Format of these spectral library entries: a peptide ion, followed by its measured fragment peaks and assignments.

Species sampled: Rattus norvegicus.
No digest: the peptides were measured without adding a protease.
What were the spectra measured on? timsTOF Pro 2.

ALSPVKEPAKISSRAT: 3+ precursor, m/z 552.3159
(254.180) 3 / (266.119) 2 / (272.163) 2 b3 / (323.205) 3 / (325.220) 4 internal PVK / (339.200) 2 /
(375.723) 3 / (385.201) 6 / (422.238) 2 / (427.228) 4 / (434.226) 2 y4 / (436.245) 4 /
(454.256) 10 internal PVKE / (484.942) 8 / (498.263) 4 / (521.260) 43 y5 / (523.278) 4 / (541.293) 9 /
(559.289) 4 / (604.021) 3 / (605.345) 3 / (611.723) 5 / (623.026) 3 / (634.345) 36 y6 /
(643.877) 11 y12²⁺ / (653.389) 10 / (661.389) 6 / (671.357) 4 / (676.886) 3 / (707.403) 4 b7-H2O /
(709.387) 8 / (723.311) 2 / (725.408) 12 b7 / (727.404) 4 y14-NH3²⁺ / (750.446) 10 / (762.431) 17 y7 /
(766.471) 2 / (793.078) 2 / (811.380) 2 / (833.496) 5 y8 / (837.473) 7 / (885.404) 3 /
(886.520) 3 / (893.503) 3 b9 / (912.514) 3 y9-H2O / (930.532) 68 y9 / (954.468) 2 / (1007.533) 3 /
(1044.558) 3 / (1059.573) 21 y10 / (1107.656) 5 / (1187.660) 33 y11 / (1225.674) 5 / (1270.711) 4 /
(1286.729) 3 y12 / (1383.789) 100 y13 / (1408.813) 6 / (1452.796) 9 y14-H2O / (1470.822) 99 y14 / (1561.846) 3 /
(1636.851) 30 / (1654.923) 42 precursor / (2090.183) 7 / (2594.658) 4
ID confidence: confident, 99%